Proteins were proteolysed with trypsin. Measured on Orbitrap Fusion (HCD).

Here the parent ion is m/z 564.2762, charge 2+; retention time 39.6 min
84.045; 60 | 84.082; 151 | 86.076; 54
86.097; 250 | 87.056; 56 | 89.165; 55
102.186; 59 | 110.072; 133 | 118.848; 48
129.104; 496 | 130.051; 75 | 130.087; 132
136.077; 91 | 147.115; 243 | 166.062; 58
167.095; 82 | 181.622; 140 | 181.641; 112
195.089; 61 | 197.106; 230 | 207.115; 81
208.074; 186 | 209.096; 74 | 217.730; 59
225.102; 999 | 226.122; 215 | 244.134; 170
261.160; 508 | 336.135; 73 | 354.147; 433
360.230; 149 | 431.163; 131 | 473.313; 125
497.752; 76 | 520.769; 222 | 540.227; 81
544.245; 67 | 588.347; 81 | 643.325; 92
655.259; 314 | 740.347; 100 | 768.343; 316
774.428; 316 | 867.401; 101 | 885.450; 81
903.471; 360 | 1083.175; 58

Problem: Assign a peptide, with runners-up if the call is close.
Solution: SHEWDLVNK (firm)

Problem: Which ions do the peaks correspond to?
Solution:
147.12 → y1
261.16 → y2
360.23 → y3
473.31 → y4
588.35 → y5
774.43 → y6
903.47 → y7
520.77 → y8++
225.10 → b2
354.15 → b3
540.23 → b4
655.26 → b5
768.34 → b6
867.40 → b7
129.10 → y1-H2O
130.09 → y1-NH3
244.13 → y2-NH3
885.45 → y7-H2O
336.14 → b3-H2O
197.11 → a2
740.35 → a6
431.16 → internal EWD
544.25 → internal EWDL
84.05 → imm. E-H2O
84.08 → imm. K-NH3
86.10 → imm. L/I
87.06 → imm. N
110.07 → imm. H

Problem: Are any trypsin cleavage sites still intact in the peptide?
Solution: There are none.

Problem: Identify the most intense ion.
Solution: The identity of the m/z 225.102 peak is b2: the first 2 residues (SH), charge 1+.

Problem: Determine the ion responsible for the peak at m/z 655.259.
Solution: The annotation at m/z 655.259 is b5, which stands for the first 5 residues (SHEWD), charge 1+.